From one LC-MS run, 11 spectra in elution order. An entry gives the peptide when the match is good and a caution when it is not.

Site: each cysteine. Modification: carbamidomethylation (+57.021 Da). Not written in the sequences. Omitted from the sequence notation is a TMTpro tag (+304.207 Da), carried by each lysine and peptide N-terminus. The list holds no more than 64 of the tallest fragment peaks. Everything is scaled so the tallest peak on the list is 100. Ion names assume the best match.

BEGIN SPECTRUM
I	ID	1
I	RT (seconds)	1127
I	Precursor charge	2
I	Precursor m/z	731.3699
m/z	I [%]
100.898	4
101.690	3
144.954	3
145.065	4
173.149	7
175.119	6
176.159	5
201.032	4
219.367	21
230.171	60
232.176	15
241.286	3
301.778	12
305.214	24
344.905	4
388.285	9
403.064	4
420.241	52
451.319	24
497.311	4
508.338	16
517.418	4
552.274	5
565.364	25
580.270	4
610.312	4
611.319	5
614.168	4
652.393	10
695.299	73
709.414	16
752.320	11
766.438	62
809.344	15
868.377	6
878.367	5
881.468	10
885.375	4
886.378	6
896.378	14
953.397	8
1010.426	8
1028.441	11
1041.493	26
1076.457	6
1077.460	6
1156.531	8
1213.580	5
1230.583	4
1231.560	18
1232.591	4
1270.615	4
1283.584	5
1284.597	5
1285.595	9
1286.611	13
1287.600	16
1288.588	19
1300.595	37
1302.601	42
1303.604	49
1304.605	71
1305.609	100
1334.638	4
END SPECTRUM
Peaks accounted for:
451.319 y1 +K
508.338 y2 +G
565.364 y3 +G
652.393 y4 +S
709.414 y5 +G
766.438 y6 +G
881.468 y7 +D
1041.493 y8 +C
420.241 b1 +D
580.270 b2 +C
695.299 b3 +D
752.320 b4 +G
809.344 b5 +G
896.378 b6 +S
953.397 b7 +G
1010.426 b8 +G
878.367 b6-H2O
552.274 a2
868.377 a6
305.214 whole tag
Matches:
1. DCDGGSGGK via the M+1 peak [0.99]
Chemical formula: C46[13C]14H99N13[15N]4O22S

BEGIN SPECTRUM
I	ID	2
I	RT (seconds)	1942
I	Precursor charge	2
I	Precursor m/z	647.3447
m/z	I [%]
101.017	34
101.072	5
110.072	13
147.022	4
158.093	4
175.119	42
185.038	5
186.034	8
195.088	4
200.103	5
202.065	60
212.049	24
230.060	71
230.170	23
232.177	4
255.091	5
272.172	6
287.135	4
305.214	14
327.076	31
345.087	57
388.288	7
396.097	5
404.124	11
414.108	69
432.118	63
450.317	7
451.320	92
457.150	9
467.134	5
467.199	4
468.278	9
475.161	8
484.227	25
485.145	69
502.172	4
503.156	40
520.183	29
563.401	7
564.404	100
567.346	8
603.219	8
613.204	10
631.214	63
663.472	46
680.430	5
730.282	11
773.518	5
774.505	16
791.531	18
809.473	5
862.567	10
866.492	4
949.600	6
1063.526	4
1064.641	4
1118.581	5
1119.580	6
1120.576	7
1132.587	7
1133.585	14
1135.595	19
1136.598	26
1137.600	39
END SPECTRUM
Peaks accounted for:
175.119 y1 +R
484.227 y4 +GHD
468.278 b1 +Y
567.346 b2 +V
680.430 b3 +L
809.473 b4 +E
866.492 b5 +G
1118.581 b7 +HD
158.093 y1-NH3
467.199 y4-NH3
110.072 imm H
305.214 whole tag
1119.580 b7 13C
1120.576 b7 13C2
Matches:
1. YVLEGHDR via the M+1 peak [0.75]

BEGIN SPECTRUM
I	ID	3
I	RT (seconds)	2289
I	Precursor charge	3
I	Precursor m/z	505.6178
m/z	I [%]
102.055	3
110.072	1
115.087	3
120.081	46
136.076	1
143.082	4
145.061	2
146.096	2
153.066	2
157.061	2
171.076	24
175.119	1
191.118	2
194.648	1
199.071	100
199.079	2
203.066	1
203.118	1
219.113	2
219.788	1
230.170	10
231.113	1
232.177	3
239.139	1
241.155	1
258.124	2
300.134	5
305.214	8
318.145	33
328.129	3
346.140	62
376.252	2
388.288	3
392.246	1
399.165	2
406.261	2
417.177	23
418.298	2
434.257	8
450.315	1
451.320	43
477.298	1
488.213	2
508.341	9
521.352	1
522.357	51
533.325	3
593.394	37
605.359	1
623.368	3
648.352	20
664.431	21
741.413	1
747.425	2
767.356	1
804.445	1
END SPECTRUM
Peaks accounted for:
451.320 y1 +K
508.341 y2 +G
623.368 y3 +D
434.257 b1 +E
533.325 b2 +V
648.352 b3 +D
747.425 b4 +V
804.445 b5 +G
605.359 y3-H2O
406.261 a1
102.055 imm E
305.214 whole tag
Matches:
1. EVDVGSDGK via the M+1 peak [0.99]
Chemical formula: C52[13C]14H110N12[15N]4O23

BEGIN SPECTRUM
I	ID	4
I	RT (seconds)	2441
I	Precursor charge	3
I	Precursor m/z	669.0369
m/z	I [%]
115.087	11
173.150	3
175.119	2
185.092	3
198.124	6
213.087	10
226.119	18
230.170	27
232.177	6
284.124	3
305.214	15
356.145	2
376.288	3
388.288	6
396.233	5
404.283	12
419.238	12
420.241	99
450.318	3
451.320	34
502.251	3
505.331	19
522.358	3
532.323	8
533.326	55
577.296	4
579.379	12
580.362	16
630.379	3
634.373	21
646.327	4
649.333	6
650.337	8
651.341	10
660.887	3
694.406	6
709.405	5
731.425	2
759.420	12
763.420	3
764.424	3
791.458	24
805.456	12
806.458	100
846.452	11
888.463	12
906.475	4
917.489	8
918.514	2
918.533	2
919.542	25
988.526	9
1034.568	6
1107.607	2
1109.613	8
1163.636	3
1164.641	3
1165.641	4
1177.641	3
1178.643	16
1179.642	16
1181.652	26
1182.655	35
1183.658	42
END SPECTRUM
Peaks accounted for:
451.320 y1 +K
522.358 y2 +A
579.379 y3 +G
694.406 y4 +D
791.458 y5 +P
396.233 y5^2
404.283 b1 +V
505.331 b2 +T
634.373 b3 +E
731.425 b4 +P
846.452 b5 +D
917.489 b6 +A
988.526 b7 +A
376.288 a1
305.214 whole tag
Matches:
1. VTEPDAAPQPDGAK via the M+1 peak [0.99]
Chemical formula: C75[13C]14H144N18[15N]4O29

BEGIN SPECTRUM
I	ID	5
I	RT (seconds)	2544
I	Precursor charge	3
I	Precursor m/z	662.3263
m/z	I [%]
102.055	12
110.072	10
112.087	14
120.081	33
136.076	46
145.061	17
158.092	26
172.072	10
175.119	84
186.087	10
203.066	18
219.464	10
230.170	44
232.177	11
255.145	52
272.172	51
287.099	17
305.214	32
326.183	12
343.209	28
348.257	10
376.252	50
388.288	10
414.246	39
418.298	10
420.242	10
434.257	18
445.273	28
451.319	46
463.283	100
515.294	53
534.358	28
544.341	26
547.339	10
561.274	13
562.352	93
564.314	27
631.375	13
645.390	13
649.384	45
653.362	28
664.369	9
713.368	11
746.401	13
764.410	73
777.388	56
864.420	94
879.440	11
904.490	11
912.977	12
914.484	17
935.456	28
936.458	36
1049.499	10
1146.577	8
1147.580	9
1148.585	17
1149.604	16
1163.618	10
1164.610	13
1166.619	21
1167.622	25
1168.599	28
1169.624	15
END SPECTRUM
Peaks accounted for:
175.119 y1 +R
272.172 y2 +P
343.209 y3 +A
414.246 y4 +A
515.294 y5 +T
777.388 y7 +DF
864.420 y8 +S
935.456 y9 +A
1049.499 y10 +N
376.252 b1 +A
463.283 b2 +S
562.352 b3 +V
649.384 b4 +S
764.410 b5 +D
879.440 b6 +N[Deamidated]
936.458 b7 +G
158.092 y1-NH3
255.145 y2-NH3
326.183 y3-NH3
445.273 b2-H2O
544.341 b3-H2O
631.375 b4-H2O
746.401 b5-H2O
348.257 a1
534.358 a3
172.072 int. GN
186.087 int. NA
203.066 int. SD
287.099 int. N[Deamidated]GN
112.087 imm R-NH3
120.081 imm F
305.214 whole tag
Matches:
1. ASVSDN[Deamidated]GNASDFTAAPR [0.90]
Chemical formula: C76[13C]7H130N22[15N]2O32; Source protein: Vesicle-associated protein 1-2 (PVA12, Q9SHC8); Residues: 146-162

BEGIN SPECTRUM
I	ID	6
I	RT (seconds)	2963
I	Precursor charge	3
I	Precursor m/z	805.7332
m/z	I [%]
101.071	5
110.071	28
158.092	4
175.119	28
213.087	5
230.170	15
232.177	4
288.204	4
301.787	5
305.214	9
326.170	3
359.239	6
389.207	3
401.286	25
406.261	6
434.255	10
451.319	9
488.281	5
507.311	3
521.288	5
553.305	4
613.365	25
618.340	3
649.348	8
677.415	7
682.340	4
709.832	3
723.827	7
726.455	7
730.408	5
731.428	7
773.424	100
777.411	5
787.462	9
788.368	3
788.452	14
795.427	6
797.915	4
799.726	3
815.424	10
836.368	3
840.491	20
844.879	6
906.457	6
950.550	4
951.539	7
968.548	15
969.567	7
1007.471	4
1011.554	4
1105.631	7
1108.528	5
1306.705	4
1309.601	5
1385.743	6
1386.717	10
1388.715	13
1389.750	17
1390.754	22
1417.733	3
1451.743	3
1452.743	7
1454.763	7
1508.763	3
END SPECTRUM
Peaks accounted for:
175.119 y1 +R
288.204 y2 +I
401.286 y3 +L
613.365 y5 +PD
726.455 y6 +L
840.491 y7 +N
968.548 y8 +Q
1105.631 y9 +H
553.305 y9^2
1306.705 y11 +SN
1508.763 y13 +SD
434.255 b1 +E
521.288 b2 +S
649.348 b3 +Q
777.411 b4 +Q
906.457 b5 +E
1108.528 b7 +SD
1309.601 b9 +SN
723.827 b10^2 +H
844.879 b12^2 +QN
1007.471 b15^2 +LPD
158.092 y1-NH3
950.550 y8-H2O
951.539 y8-NH3
836.368 b12-NH3^2
406.261 a1
799.726 p-NH3^3
213.087 int. PD
326.170 int. LPD
101.071 imm Q
110.071 imm H
305.214 whole tag
Matches:
1. ESQQESDSNHQNLPDLIR via the M+1 peak [0.99]
Chemical formula: C93[13C]7H161N29[15N]2O38

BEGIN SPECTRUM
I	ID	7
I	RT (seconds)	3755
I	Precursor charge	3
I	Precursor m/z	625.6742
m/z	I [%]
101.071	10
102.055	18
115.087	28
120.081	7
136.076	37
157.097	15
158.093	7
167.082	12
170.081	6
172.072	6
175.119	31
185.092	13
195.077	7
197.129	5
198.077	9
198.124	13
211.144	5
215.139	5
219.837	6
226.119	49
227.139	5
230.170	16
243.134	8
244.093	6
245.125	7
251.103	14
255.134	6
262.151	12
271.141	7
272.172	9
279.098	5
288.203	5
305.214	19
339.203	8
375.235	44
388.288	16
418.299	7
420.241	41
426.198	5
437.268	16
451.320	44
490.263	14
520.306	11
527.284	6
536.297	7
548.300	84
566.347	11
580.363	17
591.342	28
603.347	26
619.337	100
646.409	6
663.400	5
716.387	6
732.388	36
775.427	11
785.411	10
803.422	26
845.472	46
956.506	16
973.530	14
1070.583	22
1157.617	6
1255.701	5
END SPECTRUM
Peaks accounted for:
175.119 y1 +R
262.151 y2 +S
375.235 y3 +I
490.263 y4 +D
603.347 y5 +L
732.388 y6 +E
845.472 y7 +L
973.530 y8 +Q
1070.583 y9 +P
1157.617 y10 +S
420.241 b1 +D
548.300 b2 +Q
619.337 b3 +A
716.387 b4 +P
803.422 b5 +S
158.093 y1-NH3
245.125 y2-NH3
956.506 y8-NH3
527.284 y9-NH3^2
785.411 b5-H2O
520.306 a2
591.342 a3
775.427 a5
157.097 int. PS-CO
167.082 int. PS-H2O
185.092 int. PS
198.124 int. PQ-CO
215.139 int. LE-CO
226.119 int. PQ
243.134 int. LE
339.203 int. PQL
101.071 imm Q
102.055 imm E
305.214 whole tag
Matches:
1. DQAPSPQLELDISR via the M+2 peak [0.99]
Chemical formula: C74[13C]7H134N20[15N]2O28

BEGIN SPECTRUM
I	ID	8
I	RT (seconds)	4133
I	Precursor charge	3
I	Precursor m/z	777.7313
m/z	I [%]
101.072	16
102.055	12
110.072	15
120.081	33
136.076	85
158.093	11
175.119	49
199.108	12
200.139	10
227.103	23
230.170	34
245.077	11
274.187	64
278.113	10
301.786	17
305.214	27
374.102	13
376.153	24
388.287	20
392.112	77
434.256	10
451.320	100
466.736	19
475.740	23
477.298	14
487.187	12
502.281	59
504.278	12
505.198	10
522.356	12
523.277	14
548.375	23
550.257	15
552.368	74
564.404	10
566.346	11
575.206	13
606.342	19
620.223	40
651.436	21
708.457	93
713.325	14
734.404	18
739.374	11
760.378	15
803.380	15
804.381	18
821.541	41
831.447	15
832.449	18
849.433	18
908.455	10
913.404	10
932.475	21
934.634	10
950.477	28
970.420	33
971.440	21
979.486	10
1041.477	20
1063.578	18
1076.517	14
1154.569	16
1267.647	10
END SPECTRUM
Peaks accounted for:
175.119 y1 +R
550.257 y6
713.325 y7 +Y
913.404 y9 +AE
970.420 y10 +G
1041.477 y11 +A
1267.647 y13 +IL
477.298 b2 +TA
606.342 b3 +E
734.404 b4 +Q
849.433 b5 +D
950.477 b6 +T
1063.578 b7 +I
158.093 y1-NH3
932.475 b6-H2O
101.072 imm Q
102.055 imm E
136.076 imm Y
305.214 whole tag
Matches:
1. TAEQDTIILAGAEYGSGSSR via the M+1 peak [0.99]
Chemical formula: C92[13C]7H161N25[15N]2O37

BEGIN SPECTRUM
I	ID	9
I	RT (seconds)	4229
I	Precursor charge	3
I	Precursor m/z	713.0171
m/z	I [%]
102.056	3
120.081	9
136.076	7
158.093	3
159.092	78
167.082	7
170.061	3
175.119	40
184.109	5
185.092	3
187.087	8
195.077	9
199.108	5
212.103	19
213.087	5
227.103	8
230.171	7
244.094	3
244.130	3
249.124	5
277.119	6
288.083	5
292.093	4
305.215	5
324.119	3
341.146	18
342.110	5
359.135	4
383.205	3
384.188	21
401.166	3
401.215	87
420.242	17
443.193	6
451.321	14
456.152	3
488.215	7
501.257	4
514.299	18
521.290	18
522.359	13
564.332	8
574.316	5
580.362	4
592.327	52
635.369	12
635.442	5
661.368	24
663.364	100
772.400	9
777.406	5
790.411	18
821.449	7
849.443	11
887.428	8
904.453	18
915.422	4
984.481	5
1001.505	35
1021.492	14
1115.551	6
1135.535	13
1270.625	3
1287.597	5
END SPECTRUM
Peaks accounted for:
175.119 y1 +R
401.215 y3 +PE
514.299 y4 +I
661.368 y5 +F
790.411 y6 +E
904.453 y7 +N
1001.505 y8 +P
501.257 y8^2
1115.551 y9 +N
1287.597 y11 +GD
420.242 b1 +D
521.290 b2 +T
592.327 b3 +A
663.364 b4 +A
849.443 b5 +W
1021.492 b7 +GD
1135.535 b8 +N
158.093 y1-NH3
383.205 y3-H2O
384.188 y3-NH3
772.400 y6-H2O
887.428 y7-NH3
984.481 y8-NH3
574.316 b3-H2O
564.332 a3
635.369 a4
821.449 a5
184.109 int. NP-CO
199.108 int. PE-CO
212.103 int. NP
227.103 int. PE
244.094 int. NE
244.130 int. TAA
249.124 int. EF-CO
277.119 int. EF
341.146 int. PNE
359.135 int. WGD
488.215 int. PNEF
102.056 imm E
120.081 imm F
159.092 imm W
305.215 whole tag
Matches:
1. DTAAWGDNPNEFIPER via the M+1 peak [0.99]
Chemical formula: C88[13C]7H139N23[15N]2O31

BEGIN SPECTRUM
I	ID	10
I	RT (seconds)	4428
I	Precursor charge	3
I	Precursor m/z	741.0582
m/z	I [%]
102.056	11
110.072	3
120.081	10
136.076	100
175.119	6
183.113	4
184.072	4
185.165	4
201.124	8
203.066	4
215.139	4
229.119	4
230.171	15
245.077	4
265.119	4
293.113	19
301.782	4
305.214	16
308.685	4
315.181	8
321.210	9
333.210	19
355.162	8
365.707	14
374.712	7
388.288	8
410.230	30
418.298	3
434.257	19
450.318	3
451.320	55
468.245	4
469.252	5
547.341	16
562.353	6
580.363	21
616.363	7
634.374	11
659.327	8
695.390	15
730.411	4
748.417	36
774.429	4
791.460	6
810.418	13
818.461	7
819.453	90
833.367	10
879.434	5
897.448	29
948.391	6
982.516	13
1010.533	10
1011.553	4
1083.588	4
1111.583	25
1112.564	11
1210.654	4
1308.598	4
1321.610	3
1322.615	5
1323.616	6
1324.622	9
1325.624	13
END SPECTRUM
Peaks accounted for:
451.320 y1 +K
580.363 y2 +E
695.390 y3 +D
810.418 y4 +D
897.448 y5 +S
1010.533 y6 +L
434.257 b1 +E
547.341 b2 +I
634.374 b3 +S
748.417 b4 +N
819.453 b5 +A
982.516 b6 +Y
562.353 y2-H2O
879.434 y5-H2O
616.363 b3-H2O
730.411 b4-H2O
791.460 a5
183.113 int. IS-H2O
201.124 int. IS
203.066 int. SD
229.119 int. EV
245.077 int. DE
265.119 int. YE-CO
293.113 int. YE
102.056 imm E
136.076 imm Y
305.214 whole tag
Matches:
1. EISNAYEVLSDDEK via the M+1 peak [0.99]
Chemical formula: C84[13C]14H156N18[15N]4O35

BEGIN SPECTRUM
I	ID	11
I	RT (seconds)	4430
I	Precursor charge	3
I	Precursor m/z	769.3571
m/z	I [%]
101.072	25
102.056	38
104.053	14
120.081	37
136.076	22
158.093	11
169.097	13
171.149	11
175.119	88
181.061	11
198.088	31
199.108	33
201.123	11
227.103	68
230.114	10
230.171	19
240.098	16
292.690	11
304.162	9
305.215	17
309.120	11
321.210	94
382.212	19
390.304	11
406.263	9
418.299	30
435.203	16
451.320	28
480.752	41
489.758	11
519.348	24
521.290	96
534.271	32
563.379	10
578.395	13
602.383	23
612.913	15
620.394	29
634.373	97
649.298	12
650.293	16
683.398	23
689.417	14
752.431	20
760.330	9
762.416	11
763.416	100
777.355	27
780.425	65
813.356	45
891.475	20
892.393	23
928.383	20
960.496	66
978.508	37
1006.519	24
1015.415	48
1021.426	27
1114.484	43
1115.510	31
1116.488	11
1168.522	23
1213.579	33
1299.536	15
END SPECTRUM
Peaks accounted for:
175.119 y1 +R
304.162 y2 +E
435.203 y3 +M
534.271 y4 +V
649.298 y5 +D
777.355 y6 +Q
1021.426 y8 +ED
1299.536 y10 +MF
418.299 b1 +L
519.348 b2 +T
620.394 b3 +T
780.425 b4 +C
1006.519 b6 +PE
158.093 y1-NH3
760.330 y6-NH3
602.383 b3-H2O
762.416 b4-H2O
390.304 a1
752.431 a4
101.072 imm Q
102.056 imm E
104.053 imm M
120.081 imm F
305.215 whole tag
763.416 b4-H2O 13C
Matches:
1. LTTCPEMFEDQDVMER via the M+1 peak [0.99]
Chemical formula: C90[13C]7H154N22[15N]2O34S3

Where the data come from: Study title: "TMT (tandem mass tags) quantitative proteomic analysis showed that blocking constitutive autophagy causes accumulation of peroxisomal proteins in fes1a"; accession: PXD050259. The sample was prepared from Arabidopsis thaliana. Sample details: material: seedlings; medium: MS solid medium. Protease used: trypsin. MS/MS on Q Exactive HF, fragmentation by HCD.